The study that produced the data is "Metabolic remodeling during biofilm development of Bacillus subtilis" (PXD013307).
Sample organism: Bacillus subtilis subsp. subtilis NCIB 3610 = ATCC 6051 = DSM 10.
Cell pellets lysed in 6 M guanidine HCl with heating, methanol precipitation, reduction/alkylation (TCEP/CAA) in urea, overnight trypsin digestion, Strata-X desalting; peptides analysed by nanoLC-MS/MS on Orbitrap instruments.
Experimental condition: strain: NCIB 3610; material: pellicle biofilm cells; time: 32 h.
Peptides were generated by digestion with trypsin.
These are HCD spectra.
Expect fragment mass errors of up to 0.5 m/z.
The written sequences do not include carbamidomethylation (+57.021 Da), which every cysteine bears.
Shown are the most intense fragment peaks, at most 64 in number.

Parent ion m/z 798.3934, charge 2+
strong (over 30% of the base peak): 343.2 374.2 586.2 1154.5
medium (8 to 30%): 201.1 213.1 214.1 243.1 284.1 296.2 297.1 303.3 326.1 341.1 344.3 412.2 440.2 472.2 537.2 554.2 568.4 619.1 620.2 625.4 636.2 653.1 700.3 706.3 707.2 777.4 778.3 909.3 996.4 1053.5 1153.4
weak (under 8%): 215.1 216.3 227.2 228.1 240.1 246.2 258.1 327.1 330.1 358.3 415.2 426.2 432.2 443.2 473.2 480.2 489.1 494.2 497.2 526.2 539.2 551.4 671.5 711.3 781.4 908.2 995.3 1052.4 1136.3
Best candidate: LSLETGSMASFEPAR 0.99
PTMs: none | Calculated monoisotopic mass: 1594.7661 Da | Share of listed intensity explained: 20% | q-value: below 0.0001 | Protein match: Uncharacterized N-acetyltransferase YsnE (ysnE, P94562) | Residues: 107-121 | Species: Bacillus subtilis | Measured neutral mass: 1594.772 Da
Fragment ions: 343.2 -> y3, 777.4 -> y7, 201.1 -> b2, 706.3 -> y6, 1153.4 -> y11, 296.2 -> b3-18, 326.1 -> y3-17, 568.4 -> y11-18^2, 472.2 -> y4, 1052.4 -> y10, 228.1 -> y2-18, 246.2 -> y2, 995.3 -> y9, 443.2 -> b4, 415.2 -> a4, 526.2 -> b5-18